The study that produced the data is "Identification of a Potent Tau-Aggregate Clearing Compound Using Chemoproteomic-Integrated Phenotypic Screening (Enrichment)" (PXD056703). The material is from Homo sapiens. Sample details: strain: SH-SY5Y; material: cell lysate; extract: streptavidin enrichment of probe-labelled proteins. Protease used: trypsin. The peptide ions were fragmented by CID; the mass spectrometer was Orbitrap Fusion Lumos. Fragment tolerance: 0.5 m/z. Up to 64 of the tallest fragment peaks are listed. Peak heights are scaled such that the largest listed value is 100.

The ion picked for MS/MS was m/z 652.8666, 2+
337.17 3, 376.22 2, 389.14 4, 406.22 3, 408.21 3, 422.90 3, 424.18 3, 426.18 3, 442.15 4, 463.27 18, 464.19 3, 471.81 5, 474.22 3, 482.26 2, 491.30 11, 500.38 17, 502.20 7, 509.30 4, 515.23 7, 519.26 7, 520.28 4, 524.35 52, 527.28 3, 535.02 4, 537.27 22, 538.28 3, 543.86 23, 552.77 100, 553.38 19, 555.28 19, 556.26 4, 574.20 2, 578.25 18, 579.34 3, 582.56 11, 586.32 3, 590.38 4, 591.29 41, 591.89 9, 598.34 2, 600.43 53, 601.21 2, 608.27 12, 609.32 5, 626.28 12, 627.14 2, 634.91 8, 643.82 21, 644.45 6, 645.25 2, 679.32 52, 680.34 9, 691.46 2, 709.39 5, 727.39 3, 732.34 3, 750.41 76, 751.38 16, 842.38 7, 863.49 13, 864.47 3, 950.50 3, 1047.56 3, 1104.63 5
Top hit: SLGPSLATDK[TMT6plex]S (99%)
Modified residues: a TMT 6/10/11-plex tag on K10 | Chemical formula: C53[13C]4H98N13[15N]O20 | Calculated mass: 1303.7186 Da | Explained intensity: 74% | Cleavages seen: 8 of 10 | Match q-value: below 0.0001 | Taxon: Homo sapiens | Order taken from the database: S1-L2, K10-S11
Fragment annotation: y2 = 463.27 | y3 = 578.25 | y4 = 679.32 | y5 = 750.41 | y6 = 863.49 | y7 = 950.50 | y8 = 1047.56 | y8^2 = 524.35 | y9 = 1104.63 | y9^2 = 552.77 | b5 = 442.15 | b6 = 555.28 | b7 = 626.28 | b8 = 727.39 | b9 = 842.38 | y5-H2O = 732.34 | y9-H2O^2 = 543.86 | b4-H2O = 337.17 | b5-H2O = 424.18 | b6-H2O = 537.27 | b7-H2O = 608.27 | b8-H2O = 709.39 | a6 = 527.28 | a7 = 598.34 | b10^2 or y10-H2O^2 = 600.43 | parent-H2O^2 = 643.82 | y2 isotope = 464.19 | b6-H2O isotope = 538.28 | b6 isotope = 556.26 | y3 isotope = 579.34 | b7 isotope = 627.14 | y4 isotope = 680.34 | y5 isotope = 751.38 | y6 isotope = 864.47